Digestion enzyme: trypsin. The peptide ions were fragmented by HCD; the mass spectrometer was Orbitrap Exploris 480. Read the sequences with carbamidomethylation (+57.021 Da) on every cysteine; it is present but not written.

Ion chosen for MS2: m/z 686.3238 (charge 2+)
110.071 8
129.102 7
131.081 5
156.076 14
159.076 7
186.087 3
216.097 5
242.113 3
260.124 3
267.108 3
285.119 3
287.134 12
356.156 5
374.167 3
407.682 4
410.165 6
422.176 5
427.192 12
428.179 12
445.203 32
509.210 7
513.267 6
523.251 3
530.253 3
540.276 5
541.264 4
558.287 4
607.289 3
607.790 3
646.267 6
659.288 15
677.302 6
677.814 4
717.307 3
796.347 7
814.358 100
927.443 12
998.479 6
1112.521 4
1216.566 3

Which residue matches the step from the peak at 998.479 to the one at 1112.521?
The gap amounts to 114.042; the matching residue is asparagine (N) at residue mass 114.043.

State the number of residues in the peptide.
13 residues in total.

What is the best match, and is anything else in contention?
* SATNAIPAHSHEH | 99%

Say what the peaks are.
y1 156.08
y2 285.12
y3 422.18
y4 509.21
y5 646.27
y6 717.31
y7 814.36
y7++ 407.68
y8 927.44
y9 998.48
y10 1112.52
y11++ 607.29
b2 159.08
b3 260.12
b4 374.17
b5 445.20
b6 558.29
b12 1216.57
y2-H2O 267.11
y7-H2O 796.35
b3-H2O 242.11
b4-H2O 356.16
b5-H2O 427.19
b5-NH3 428.18
b6-H2O 540.28
b6-NH3 541.26
a2 131.08
precursor-NH3++ 677.81
int(NA) 186.09
int(TN) 216.10
int(ATN) 287.13
int(PAHSHE) 659.29
immonium H 110.07
y11++ isotope 607.79

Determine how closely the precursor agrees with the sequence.
A theoretical m/z of 686.3236 puts the error at +0.2 ppm.

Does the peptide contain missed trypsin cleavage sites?
Count: 0.

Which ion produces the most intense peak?
Ion y7 is the peak at m/z 814.358: the last 7 residues (PAHSHEH), charge 1+.